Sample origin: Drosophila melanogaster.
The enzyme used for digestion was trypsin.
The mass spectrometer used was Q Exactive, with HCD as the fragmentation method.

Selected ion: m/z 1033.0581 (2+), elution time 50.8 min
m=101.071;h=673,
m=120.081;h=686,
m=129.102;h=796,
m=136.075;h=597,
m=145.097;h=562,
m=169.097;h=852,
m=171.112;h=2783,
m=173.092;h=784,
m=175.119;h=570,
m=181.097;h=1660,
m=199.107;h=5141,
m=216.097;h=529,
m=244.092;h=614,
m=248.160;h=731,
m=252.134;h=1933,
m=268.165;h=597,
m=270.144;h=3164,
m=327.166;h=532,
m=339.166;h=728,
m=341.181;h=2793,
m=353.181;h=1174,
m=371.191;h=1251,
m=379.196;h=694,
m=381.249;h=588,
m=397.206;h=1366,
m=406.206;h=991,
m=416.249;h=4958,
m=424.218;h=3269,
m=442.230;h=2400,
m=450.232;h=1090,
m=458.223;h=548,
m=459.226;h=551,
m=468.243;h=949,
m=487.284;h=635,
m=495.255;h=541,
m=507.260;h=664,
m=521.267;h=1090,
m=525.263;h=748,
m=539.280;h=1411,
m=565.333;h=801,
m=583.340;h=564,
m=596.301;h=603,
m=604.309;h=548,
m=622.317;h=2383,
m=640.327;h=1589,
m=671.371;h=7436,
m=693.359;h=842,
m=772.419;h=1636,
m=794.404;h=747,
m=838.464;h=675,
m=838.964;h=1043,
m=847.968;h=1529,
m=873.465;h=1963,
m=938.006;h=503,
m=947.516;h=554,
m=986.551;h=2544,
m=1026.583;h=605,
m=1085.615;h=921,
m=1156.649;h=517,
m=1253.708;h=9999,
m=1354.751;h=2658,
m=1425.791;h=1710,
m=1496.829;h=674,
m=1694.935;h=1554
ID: TAPTPTAATPAVLTTPSAPATK
Probability correct: 0.99
Mods: none | Error: -4.2 ppm | Bonds covered: 17 of 21 | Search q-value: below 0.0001 | Observed mass: 2064.102 Da
Annotated peaks:
y2	248.16
y4	416.25
y5	487.28
y7	671.37
y8	772.42
y9	873.47
y10	986.55
y11	1085.62
y12	1156.65
y13	1253.71
y14	1354.75
y15	1425.79
y16	1496.83
y18	1694.94
y18 2+	847.97
b2	173.09
b3	270.14
b4	371.19
b5	468.24
b7	640.33
y1-H2O	129.10
y18-H2O 2+	838.96
y20-H2O 2+	938.01
b3-H2O	252.13
b4-H2O	353.18
b5-H2O	450.23
b7-H2O	622.32
b8-H2O	693.36
b9-H2O	794.40
a2	145.10
internal-AP	169.10
internal-AV	171.11
internal-PT-H2O	181.10
internal-PT	199.11
internal-PAV	268.17
internal-SAPA	327.17
internal-PTAA	341.18
internal-PAVL	381.25
internal-PTPT	397.21
internal-PSAPA	424.22
internal-PTAAT	442.23
internal-PSAPAT	525.26
internal-PTPTAA	539.28
internal-PAVLTT	583.34